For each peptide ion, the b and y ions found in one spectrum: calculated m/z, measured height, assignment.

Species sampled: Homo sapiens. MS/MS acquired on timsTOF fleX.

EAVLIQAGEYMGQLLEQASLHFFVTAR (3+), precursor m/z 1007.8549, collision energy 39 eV
```
300.16, 26 (b3)
413.24, 60 (b4)
526.32, 49 (b5)
654.38, 51 (b6)
725.42, 10 (b7)
740.41, 51 (y6)
759.91, 15 (y13++)
782.44, 72 (b8)
877.47, 31 (y7)
908.99, 100 (y16++)
974.51, 54 (y17++)
1056.04, 28 (y18++)
1074.55, 52 (b10)
1149.07, 59 (y20++)
1184.59, 70 (y21++)
1248.62, 68 (y22++)
1305.16, 54 (y23++)
1361.70, 47 (y24++)
1616.84, 43 (b15)
```

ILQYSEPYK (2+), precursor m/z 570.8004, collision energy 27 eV
```
407.23, 88 (y3)
518.30, 36 (b4)
536.27, 100 (y4)
605.33, 16 (b5)
623.30, 80 (y5)
786.37, 92 (y6)
914.43, 66 (y7)
```

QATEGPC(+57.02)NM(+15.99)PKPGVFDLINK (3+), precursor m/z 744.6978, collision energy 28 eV
```
430.19, 70 (b4)
487.21, 78 (b5)
487.32, 64 (y4)
584.27, 90 (b6)
744.90, 87 (y13++)
749.42, 39 (y6)
873.38, 100 (b16++)
873.44, 98 (y15++)
901.95, 51 (y16++)
1002.56, 58 (y9)
1017.00, 67 (y18++)
```

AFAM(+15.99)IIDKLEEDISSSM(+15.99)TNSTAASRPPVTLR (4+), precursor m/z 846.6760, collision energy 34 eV
```
437.19, 12 (b4)
550.27, 35 (b5)
574.80, 38 (b10++)
585.37, 57 (y5)
628.36, 48 (y12++)
639.33, 24 (b11++)
663.35, 18 (b6)
682.42, 27 (y6)
685.38, 52 (y13++)
696.84, 64 (b12++)
735.90, 100 (y14++)
753.38, 24 (b13++)
778.38, 27 (b7)
796.90, 36 (b14++)
809.42, 19 (y15++)
840.41, 41 (b15++)
852.94, 44 (y16++)
896.45, 50 (y17++)
906.48, 30 (b8)
939.97, 48 (y18++)
996.51, 21 (y19++)
1007.97, 34 (b18++)
1019.56, 30 (b9)
1054.03, 60 (y20++)
1118.55, 14 (y21++)
1148.60, 25 (b10)
1277.64, 26 (b11)
1392.67, 29 (b12)
```

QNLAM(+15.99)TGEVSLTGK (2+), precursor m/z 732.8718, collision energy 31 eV
```
505.30, 65 (y5)
604.37, 29 (y6)
732.33, 48 (b7)
790.43, 65 (y8)
891.48, 66 (y9)
960.45, 100 (b9)
1038.51, 11 (y10)
1109.55, 57 (y11)
1160.56, 45 (b11)
```

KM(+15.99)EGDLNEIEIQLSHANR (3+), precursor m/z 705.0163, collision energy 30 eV
```
584.29, 74 (y5)
690.31, 100 (b6)
697.37, 85 (y6)
825.43, 55 (y7)
1046.48, 77 (b9)
```

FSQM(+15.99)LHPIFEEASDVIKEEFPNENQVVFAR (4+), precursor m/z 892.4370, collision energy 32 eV
```
393.22, 38 (y3)
417.24, 100 (y7++)
492.29, 30 (y4)
587.30, 34 (y10++)
591.36, 33 (y5)
623.80, 13 (b10++)
660.84, 57 (y11++)
688.32, 37 (b11++)
719.42, 10 (y6)
723.84, 39 (b12++)
760.34, 35 (b6)
767.36, 67 (b13++)
824.87, 19 (b14++)
833.46, 29 (y7)
853.93, 43 (y14++)
874.40, 37 (b15++)
910.47, 19 (y15++)
930.95, 33 (b16++)
962.51, 30 (y8)
970.48, 26 (b8)
994.99, 26 (b17++)
1059.51, 31 (b18++)
1061.03, 24 (y18++)
1124.04, 32 (b19++)
1161.07, 38 (y20++)
1197.57, 35 (b20++)
1299.13, 39 (y22++)
```

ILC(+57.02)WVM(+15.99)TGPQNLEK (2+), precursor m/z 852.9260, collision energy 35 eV
```
387.21, 100 (b3)
503.28, 77 (y4)
573.29, 38 (b4)
672.35, 35 (b5)
785.42, 82 (y7)
819.39, 20 (b6)
886.46, 17 (y8)
920.44, 40 (b7)
977.46, 18 (b8)
1033.50, 95 (y9)
1132.57, 78 (y10)
```